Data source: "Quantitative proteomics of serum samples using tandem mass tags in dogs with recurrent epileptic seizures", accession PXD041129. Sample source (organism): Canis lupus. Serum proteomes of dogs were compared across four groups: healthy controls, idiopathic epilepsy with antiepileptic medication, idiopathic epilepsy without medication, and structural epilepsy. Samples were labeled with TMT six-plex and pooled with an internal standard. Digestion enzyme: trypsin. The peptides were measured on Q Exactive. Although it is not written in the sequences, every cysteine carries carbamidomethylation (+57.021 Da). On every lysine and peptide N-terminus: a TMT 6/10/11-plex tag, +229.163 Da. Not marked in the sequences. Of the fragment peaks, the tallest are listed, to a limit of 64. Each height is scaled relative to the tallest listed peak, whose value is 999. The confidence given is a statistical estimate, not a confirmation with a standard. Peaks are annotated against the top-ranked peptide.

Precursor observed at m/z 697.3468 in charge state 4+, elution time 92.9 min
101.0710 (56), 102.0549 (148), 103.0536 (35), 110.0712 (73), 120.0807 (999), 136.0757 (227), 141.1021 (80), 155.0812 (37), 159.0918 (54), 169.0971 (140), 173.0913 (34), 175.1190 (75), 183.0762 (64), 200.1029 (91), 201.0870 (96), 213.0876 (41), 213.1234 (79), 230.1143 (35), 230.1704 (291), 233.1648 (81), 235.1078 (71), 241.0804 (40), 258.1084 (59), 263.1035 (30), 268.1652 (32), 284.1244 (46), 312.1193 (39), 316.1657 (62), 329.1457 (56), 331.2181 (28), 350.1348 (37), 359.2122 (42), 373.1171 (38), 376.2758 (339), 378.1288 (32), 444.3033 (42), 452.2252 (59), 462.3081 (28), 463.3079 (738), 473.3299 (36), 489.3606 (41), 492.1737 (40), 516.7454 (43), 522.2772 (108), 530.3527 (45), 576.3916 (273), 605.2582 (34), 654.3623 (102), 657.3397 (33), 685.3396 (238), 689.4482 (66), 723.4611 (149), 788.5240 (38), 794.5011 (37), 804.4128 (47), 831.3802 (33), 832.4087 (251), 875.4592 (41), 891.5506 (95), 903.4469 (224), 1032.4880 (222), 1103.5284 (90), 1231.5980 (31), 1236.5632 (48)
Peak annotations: y1 +K at 376.28; y2 +S at 463.31; y3 +I at 576.39; y4 +F at 723.46; y5 +A at 794.50; y6 +P at 891.55; b1 +E at 359.21; b2 +Y at 522.28; b3 +Y at 685.34; b4 +F at 832.41; b5 +A at 903.45; b6 +E at 1032.49; b7 +A at 1103.53; a1 at 331.22; a3 at 657.34; a4 at 804.41; PA-CO internal at 141.10; PA internal at 169.10; AE-CO internal at 173.09; AE-H2O internal at 183.08; AQ internal at 200.10; AE internal at 201.09; DP internal at 213.09; QE-CO internal at 230.11; FS internal at 235.11; QE internal at 258.11; DF internal at 263.10; DPA internal at 284.12; PAF internal at 316.17; EAQ internal at 329.15; DFS internal at 350.13; immonium Q at 101.07; immonium E at 102.05; immonium F at 120.08; immonium Y at 136.08; cleaved tag at 230.17
Proposed sequence: EYYFAEAQEADFSDPAFISK
Probability correct: 99%
Next best: none in contention
Mods: only the fixed ones
Theoretical neutral mass: 2785.3529 Da
Error: +1.9 ppm
Cleavages seen: 13 of 19
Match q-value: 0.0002
Protein's organism: Canis lupus
Residues whose order the peaks leave open: Q8-D14